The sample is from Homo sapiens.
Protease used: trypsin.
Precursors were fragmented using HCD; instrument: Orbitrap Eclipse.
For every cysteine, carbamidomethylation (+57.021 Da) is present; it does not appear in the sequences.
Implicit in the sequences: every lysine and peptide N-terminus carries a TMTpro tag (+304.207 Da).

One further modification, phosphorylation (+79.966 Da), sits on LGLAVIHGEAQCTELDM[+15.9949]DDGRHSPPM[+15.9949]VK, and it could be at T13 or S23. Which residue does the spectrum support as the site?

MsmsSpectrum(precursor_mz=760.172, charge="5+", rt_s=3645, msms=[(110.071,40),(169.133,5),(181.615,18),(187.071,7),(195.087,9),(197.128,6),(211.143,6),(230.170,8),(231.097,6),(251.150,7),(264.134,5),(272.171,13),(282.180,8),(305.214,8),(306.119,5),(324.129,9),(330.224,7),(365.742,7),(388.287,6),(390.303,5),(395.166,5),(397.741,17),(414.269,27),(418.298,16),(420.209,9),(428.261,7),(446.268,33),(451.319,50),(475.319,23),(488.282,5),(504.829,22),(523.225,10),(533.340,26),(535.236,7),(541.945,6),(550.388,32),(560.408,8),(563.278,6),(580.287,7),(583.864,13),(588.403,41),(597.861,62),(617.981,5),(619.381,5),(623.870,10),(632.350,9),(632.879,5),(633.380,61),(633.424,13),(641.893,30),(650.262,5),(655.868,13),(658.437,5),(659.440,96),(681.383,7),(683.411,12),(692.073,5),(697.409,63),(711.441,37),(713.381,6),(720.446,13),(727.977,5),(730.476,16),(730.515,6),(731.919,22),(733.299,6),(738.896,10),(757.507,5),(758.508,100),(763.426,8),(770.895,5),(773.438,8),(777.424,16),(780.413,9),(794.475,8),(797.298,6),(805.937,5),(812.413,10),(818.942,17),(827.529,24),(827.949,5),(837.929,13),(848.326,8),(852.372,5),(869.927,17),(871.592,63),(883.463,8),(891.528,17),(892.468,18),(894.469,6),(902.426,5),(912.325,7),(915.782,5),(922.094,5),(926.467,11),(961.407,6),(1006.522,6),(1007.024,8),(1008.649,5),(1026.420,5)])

S23 fits b13^2+ at 827.949, b14^2+ at 892.468 and b16^2+ at 1006.522; the alternative, T13, fails to. S23 is the modified position, so the peptide reads LGLAVIHGEAQCTELDM[+15.9949]DDGRHS[+79.9663]PPM[+15.9949]VK.

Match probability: 99%
Peak assignments: y1 at 451.32, y2 at 550.39, y4 at 794.48, y4^2+ at 397.74, y5 at 891.53, y5^2+ at 446.27, b1 at 418.30, b2 at 475.32, b3 at 588.40, b4 at 659.44, b5 at 758.51, b6 at 871.59, b7 at 1008.65, b7^2+ at 504.83, b8^2+ at 533.34, b9^2+ at 597.86, b10^2+ at 633.38, b11^2+ at 697.41, b12^2+ at 777.42, b13^2+ at 827.95, b14^2+ at 892.47, b16^2+ at 1006.52, y3-CH4SO at 633.42, y4-CH4SO at 730.48, y4-CH4SO^2+ at 365.74, y5-CH4SO at 827.53, y5-CH4SO^2+ at 414.27, y9-H3PO4^2+ at 655.87, y10-H3PO4^2+ at 713.38, y11-H3PO4^2+ at 770.90, b13-H2O^2+ at 818.94, b14-H2O^2+ at 883.46, a1 at 390.30, a3 at 560.41, a5 at 730.52, internal GE at 187.07, internal HG at 195.09, internal TE at 231.10, internal IH at 251.15, internal HGE-H2O at 306.12, internal HGE at 324.13, internal HGEA at 395.17, imm H at 110.07, whole tag at 305.21, b16^2+ 13C at 1007.02